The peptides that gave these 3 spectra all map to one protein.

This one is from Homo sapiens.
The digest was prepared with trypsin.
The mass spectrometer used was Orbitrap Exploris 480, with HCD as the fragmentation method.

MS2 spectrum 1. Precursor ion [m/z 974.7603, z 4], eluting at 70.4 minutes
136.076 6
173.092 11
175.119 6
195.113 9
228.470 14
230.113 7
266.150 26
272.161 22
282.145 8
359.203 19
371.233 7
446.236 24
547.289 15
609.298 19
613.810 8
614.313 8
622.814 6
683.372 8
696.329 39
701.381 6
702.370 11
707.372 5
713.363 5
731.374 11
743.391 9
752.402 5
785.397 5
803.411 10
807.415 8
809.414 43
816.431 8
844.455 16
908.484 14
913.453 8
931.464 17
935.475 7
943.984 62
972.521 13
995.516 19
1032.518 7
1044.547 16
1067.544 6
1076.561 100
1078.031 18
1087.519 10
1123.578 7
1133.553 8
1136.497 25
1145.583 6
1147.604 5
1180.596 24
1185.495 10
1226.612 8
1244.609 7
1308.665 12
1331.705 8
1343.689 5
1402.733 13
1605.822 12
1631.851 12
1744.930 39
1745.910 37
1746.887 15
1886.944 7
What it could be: {"TAVVQTTPPHDLAATQIPPAPPSPSIQGQSVLSYSPSR": "99%"}
Matched peaks: 1076.56 is y21^2+ | 943.98 is y18^2+ | 809.41 is y7 | 696.33 is y6 | 1744.93 is b17 | 266.15 is PPA internal | 446.24 is y4 | 1180.60 is y11 | 272.16 is b3 | 359.20 is y3 | 995.52 is y9 | 609.30 is y5 | 547.29 is PPAPPS internal | 908.48 is y8 | 1402.73 is b14 | 1631.85 is b16 | 1605.82 is y15 | 1308.67 is y12 | 173.09 is b2 | 702.37 is y13-H2O^2+ | 803.41 is y15^2+ | 195.11 is PP internal | 743.39 is b15-H2O^2+ | 816.43 is b16^2+ | 683.37 is b7-H2O | 282.15 is PPS internal | 807.42 is b16-H2O^2+ | 1331.71 is b13 | 371.23 is b4 | 935.48 is y18-NH3^2+ | 1123.58 is y10 | 1886.94 is y18 | 230.11 is QT internal | 175.12 is y1 | 1067.54 is y21-H2O^2+ | 136.08 is imm. Y | 701.38 is b7 | 752.40 is b15^2+

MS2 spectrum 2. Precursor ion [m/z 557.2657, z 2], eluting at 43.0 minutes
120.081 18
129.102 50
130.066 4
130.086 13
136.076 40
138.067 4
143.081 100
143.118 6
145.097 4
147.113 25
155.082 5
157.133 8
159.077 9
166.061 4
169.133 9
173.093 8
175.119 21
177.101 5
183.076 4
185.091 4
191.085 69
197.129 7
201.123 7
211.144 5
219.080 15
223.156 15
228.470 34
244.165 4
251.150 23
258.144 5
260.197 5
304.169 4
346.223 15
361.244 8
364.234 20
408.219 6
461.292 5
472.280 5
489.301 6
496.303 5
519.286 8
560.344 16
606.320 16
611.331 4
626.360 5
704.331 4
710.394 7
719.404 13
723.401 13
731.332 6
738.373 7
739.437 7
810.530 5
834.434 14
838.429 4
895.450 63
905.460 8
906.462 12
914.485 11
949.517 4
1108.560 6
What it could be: {"SMGDYAQTLK": "99%"}
Matched peaks: 191.09 is a2 | 895.45 is y8 | 129.10 is y1-H2O | 136.08 is imm. Y | 147.11 is y1 | 560.34 is y5 | 219.08 is b2 | 130.09 is y1-NH3 | 723.40 is y6 | 361.24 is y3 | 489.30 is y4 | 260.20 is y2 | 472.28 is y4-NH3 | 838.43 is y7
Likely also present: HLLPVTTADLSSKER, charge 3, m/z 556.31; its peaks: 175.12 is y1 | 251.15 is b2 | 364.23 is b3 | 519.29 is y4 | 606.32 is y5 | 719.40 is y6 | 834.43 is y7

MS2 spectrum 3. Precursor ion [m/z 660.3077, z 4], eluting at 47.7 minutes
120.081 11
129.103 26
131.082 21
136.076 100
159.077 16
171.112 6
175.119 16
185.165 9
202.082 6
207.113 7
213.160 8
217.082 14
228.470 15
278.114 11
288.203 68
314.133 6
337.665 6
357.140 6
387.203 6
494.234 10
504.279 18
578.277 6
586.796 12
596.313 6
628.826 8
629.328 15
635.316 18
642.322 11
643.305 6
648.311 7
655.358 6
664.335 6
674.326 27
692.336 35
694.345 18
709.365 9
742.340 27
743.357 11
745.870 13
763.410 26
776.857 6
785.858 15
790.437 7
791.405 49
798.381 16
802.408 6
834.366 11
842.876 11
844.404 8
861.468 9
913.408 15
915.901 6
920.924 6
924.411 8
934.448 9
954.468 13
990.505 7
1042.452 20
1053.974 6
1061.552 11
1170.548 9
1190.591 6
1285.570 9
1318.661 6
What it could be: {"YRSSPTVYNSPTDKEDYMTDLR": "99%"}
Matched peaks: 136.08 is imm. Y | 288.20 is y2 | 791.41 is b7 | 692.34 is b6 | 742.34 is y12^2+ | 674.33 is b6-H2O | 763.41 is a7 | 1042.45 is y8 | 504.28 is y4 | 635.32 is y5 | 175.12 is y1 | 798.38 is y6 | 913.41 is y7 | 785.86 is y13^2+ | 217.08 is TD internal | 954.47 is b8 | 278.11 is YN internal | 834.37 is y14-NH3^2+ | 842.88 is y14^2+ | 494.23 is b4 | 1285.57 is y10 | 1170.55 is y9 | 924.41 is y15^2+ | 920.92 is b16^2+ | 776.86 is y13-H2O^2+ | 314.13 is PTD internal | 202.08 is NS internal | 387.20 is b7-H2O^2+ | 337.67 is b6-H2O^2+ | 578.28 is b10^2+ | 915.90 is y15-NH3^2+
Likely also present: SASELTAGAEAEAEEVKTGK, charge 3, m/z 659.99; its peaks: 159.08 is b2 | 861.47 is y8 | 990.51 is y9 | 1061.55 is y10 | 1190.59 is y11

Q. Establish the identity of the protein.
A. Transmembrane protein 209 (TMEM209, Q96SK2).

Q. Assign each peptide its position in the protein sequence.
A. TAVVQTTPPHDLAATQIPPAPPSPSIQGQSVLSYSPSR (109-146), YRSSPTVYNSPTDKEDYMTDLR (219-240), SMGDYAQTLK (278-287).

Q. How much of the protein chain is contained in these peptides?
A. Of the 561 residues in the protein, the peptides cover 70, or 12%.